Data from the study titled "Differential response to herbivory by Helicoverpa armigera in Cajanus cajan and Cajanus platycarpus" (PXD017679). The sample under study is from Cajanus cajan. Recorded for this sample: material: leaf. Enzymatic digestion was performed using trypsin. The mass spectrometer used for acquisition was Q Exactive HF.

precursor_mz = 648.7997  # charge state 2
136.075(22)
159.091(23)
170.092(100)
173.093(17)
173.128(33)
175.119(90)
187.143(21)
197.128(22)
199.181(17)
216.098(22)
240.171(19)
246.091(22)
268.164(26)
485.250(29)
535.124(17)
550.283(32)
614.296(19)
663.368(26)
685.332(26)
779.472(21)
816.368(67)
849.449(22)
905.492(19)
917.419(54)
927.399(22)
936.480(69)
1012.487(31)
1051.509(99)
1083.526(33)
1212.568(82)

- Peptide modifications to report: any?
  The answer is no.

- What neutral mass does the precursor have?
  Using (m/z − 1.00728) × 2, the mass is 1295.585 Da.

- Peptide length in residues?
  10 amino acid residues.

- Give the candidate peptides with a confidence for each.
  NMDSWLLMMR (prob. 99%)

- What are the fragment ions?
  159.091 imm W, 175.119 y1, 246.091 b2, 550.283 y4, 663.368 y5, 849.449 y6, 936.480 y7, 1051.509 y8

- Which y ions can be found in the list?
  y1, y4, y5, y6, y7 and y8.

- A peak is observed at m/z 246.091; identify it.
  At m/z 246.091 the ion is b2, which denotes the first 2 residues (NM), charge 1+.